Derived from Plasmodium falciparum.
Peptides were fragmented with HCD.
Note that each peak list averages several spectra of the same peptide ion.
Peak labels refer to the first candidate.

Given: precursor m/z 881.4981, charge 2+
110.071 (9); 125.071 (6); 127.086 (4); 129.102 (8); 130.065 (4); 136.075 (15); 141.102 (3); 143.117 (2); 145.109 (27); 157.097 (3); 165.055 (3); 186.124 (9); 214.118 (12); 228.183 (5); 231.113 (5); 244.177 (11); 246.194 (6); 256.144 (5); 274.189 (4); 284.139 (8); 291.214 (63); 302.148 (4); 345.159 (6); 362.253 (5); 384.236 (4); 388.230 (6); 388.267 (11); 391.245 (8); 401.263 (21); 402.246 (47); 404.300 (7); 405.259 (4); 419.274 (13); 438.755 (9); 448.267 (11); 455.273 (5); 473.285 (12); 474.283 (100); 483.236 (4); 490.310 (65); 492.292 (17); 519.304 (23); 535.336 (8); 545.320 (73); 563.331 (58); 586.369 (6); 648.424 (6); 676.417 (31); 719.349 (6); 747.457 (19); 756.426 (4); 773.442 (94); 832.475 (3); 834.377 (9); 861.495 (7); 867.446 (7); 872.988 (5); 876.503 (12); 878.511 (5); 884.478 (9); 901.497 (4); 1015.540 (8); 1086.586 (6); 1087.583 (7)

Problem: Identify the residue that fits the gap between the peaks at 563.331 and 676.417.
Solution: gap=113.086; residue=leucine or isoleucine (L/I); residue mass=113.084

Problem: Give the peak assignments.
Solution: 474.28 b3-H2O, 773.44 y5, 545.32 b4-H2O, 490.31 y3, 291.21 y1, 563.33 b4, 402.25 y2-NH3, 676.42 b5, 145.11 cleaved tag, 401.26 y2-H2O, 747.46 b6, 492.29 b3, 419.27 y2, 473.29 y3-NH3, 244.18 b1, 884.48 y6-NH3, 391.25 b2, 535.34 a4, 284.14 internal PW, 1015.54 y7, 861.50 b7, 648.42 a5, 872.99 p-NH3++, 256.14 internal PW-CO, 901.50 y6, 756.43 y5-NH3, 274.19 y1-NH3, 483.24 internal QPWA

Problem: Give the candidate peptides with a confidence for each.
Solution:
* [+144.1021]-VFTAIANQPWAQK[+144.1021], 99%

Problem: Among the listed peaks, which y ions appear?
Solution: y1, y2, y3, y5, y6 and y7.

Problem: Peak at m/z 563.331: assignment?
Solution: The peak at m/z 563.331 is the ion b4, which here means the first 4 residues (VFTA), charge 1+.